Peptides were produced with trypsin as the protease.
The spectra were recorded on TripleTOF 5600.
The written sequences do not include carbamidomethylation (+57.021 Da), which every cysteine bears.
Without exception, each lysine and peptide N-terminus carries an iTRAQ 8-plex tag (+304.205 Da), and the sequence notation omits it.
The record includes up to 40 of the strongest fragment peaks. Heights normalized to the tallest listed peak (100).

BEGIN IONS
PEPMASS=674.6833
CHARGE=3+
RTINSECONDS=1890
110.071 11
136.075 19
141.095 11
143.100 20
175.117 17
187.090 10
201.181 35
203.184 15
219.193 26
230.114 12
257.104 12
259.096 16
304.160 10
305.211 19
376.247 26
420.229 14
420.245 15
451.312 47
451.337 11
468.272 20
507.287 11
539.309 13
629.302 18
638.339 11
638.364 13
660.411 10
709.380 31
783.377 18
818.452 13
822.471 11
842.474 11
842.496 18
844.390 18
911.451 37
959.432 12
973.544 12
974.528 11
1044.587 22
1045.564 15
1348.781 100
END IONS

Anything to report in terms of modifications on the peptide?
Negative.

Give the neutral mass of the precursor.
A neutral mass of 2021.028 Da follows from (m/z − 1.00728) × 3.

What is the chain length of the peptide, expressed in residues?
The peptide is 16 residues long.

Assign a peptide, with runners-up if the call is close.
* DFAALQLDSGAPPMER, 0.99

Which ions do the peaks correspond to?
- y1, 175.117
- y2, 304.160
- tag ion, 305.211
- b1, 420.245
- a2, 539.309
- y5, 629.302
- b3, 638.339
- b4, 709.380
- b5, 822.471
- y8, 844.390
- y9, 959.432

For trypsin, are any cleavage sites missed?
It has none.

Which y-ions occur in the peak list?
y1, y2, y5, y8 and y9.

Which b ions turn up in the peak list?
b1, b3, b4 and b5.